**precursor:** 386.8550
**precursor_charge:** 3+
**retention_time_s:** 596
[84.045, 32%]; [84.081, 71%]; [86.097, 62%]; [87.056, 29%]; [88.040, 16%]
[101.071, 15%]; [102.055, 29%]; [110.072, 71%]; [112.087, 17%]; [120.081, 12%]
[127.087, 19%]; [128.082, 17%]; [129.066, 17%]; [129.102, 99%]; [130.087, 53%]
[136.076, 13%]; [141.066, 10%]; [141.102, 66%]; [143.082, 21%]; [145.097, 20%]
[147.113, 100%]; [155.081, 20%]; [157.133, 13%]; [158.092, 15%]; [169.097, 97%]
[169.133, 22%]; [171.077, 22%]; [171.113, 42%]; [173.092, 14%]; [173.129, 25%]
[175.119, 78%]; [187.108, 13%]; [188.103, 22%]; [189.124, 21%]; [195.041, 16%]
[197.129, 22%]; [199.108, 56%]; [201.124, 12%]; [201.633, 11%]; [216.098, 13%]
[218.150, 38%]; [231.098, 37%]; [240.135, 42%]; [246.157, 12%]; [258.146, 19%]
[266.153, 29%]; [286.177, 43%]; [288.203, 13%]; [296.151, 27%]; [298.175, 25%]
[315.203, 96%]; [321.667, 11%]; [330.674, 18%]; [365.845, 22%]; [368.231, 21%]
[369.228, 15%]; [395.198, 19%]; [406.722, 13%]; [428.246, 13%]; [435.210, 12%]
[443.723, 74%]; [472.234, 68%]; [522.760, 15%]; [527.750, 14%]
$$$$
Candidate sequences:
1. NTGPEEERAR, probability 99%
Chemical formula: C45H75N17O19
Explained intensity: 26%
Backbone bonds with an ion: 9 of 9
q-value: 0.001
From protein: Ribonucleoside-diphosphate reductase large subunit (rnr-1, Q03604)
Protein positions: 323-332
Taxon: Caenorhabditis elegans
Measured neutral mass: 1157.543 Da
Labelled peaks:
- 175.119: y1
- 246.157: y2
- 201.633: y3++
- 266.153: y4++
- 330.674: y5++
- 395.198: y6++
- 443.723: y7++
- 296.151: y7+++
- 472.234: y8++
- 522.760: y9++
- 216.098: b2
- 158.092: y1-NH3
- 321.667: y5-H2O++
- 435.210: y7-NH3++
- 87.056: a1
- 188.103: a2
- 84.045: immonium E-H2O
- 102.055: immonium E
- 112.087: immonium R-NH3

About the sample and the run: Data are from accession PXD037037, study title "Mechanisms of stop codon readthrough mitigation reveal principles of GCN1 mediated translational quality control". The study covers Caenorhabditis elegans and Homo sapiens. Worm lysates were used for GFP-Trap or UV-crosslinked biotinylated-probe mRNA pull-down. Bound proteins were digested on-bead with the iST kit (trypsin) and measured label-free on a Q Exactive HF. Proteolytic enzyme: trypsin. The instrument was Q Exactive HF, and the fragmentation method was HCD.